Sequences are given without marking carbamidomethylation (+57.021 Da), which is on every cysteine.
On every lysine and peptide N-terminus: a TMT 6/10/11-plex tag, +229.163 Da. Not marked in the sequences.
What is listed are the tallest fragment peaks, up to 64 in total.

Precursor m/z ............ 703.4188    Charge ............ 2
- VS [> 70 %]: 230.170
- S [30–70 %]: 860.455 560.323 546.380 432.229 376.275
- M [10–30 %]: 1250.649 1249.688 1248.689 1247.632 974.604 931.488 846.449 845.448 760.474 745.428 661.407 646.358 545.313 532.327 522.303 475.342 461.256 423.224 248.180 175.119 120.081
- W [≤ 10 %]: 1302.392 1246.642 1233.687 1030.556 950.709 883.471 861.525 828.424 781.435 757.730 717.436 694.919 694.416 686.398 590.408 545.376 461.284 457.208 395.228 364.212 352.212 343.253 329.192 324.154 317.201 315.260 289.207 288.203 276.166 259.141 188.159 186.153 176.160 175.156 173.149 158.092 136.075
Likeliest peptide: SDLTVDAVK (prob. 99%)
Modified residues: only the fixed ones
Formula: C56[13C]8H110N12[15N]2O20
Theoretical neutral mass: 1404.8230 Da
Share of listed intensity explained: 49%
Bond coverage: 8 of 8
Protein match: RRP12-like protein (RRP12, Q5JTH9)
Location: 49-57
Protein's organism: Homo sapiens
Precursor neutral mass: 1404.823 Da
Stretches of unproven order: none
Peak annotations:
- 230.170: tag ion
- 432.229: b2
- 860.455: b6
- 546.380: y3
- 376.275: y1
- 931.488: b7
- 661.407: y4
- 646.358: b4
- 545.313: b3
- 475.342: y2
- 760.474: y5
- 974.604: y7
- 745.428: b5
- 317.201: b1
- 289.207: a1
- 694.919: p-H2O²⁺ isotope
- 861.525: y6
- 694.416: p-H2O²⁺
- 1030.556: b8
- 717.436: a5
Likely co-fragmented peptide: SSGVPPEVFTR [z=2] - y1 175.119, y2 276.166, b3 461.256, y4 522.303, b4 560.323, y7 845.448, b7 883.471

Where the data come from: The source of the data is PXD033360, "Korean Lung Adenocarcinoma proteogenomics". Sample from Homo sapiens. The digest was prepared with trypsin. MS instrument: Q Exactive | fragmentation: HCD.